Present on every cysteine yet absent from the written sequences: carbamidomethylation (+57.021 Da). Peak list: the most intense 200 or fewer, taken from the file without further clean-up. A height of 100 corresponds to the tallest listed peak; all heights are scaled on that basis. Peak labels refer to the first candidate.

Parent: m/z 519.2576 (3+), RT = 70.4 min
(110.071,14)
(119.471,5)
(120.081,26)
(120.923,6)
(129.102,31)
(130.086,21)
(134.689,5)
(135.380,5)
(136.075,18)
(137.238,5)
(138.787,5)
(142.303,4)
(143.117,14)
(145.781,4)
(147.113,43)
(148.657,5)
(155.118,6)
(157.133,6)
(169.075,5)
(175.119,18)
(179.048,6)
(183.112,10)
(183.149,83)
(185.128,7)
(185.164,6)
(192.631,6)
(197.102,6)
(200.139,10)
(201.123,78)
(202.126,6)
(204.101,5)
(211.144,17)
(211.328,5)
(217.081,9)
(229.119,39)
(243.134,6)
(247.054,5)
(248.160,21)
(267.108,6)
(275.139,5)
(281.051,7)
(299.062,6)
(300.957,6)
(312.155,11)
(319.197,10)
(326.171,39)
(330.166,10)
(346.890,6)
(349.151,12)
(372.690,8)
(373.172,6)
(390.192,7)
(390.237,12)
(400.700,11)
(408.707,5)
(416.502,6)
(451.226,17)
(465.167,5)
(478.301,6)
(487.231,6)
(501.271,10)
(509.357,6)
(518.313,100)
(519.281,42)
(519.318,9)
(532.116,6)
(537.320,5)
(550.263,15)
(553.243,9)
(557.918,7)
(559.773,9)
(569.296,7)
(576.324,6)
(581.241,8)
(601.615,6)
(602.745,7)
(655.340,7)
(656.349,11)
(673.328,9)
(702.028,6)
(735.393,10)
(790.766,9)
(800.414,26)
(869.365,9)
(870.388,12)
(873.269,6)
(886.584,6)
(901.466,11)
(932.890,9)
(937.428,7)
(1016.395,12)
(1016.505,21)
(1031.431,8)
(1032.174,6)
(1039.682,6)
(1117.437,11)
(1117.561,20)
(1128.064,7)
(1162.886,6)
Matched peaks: 147.113 y1 +K | 248.160 y2 +T | 319.197 y3 +A | 390.237 y4 +A | 656.349 y6 +HE | 400.700 y8++ +GS | 451.226 y9++ +T | 673.328 y13++ | 211.144 b2 +PL | 326.171 b3 +D | 655.340 b6 +LTD | 129.102 y1-H2O | 130.086 y1-NH3 | 501.271 y5-H2O | 550.263 y11-H2O++ | 183.149 a2 | 312.155 int DLT-H2O | 330.166 int DLT | 373.172 int EAAT | 110.071 Imm-H
Interpretation: PLDLTDTGSHEAATK - firm
Modified residues: none
Theoretical neutral mass: 1554.7526 Da
Organism: Homo sapiens
Neutral mass: 1554.751 Da

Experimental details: The sample material stems from Homo sapiens. Sample conditions: clinical group: histologically normal; time: adult; material: adrenal gland; extract: SDS-PAGE gel protein fractionation; method: gel fractionation, LTQ Orbitrap Elite; fraction: 17. The peptide ions were fragmented by HCD.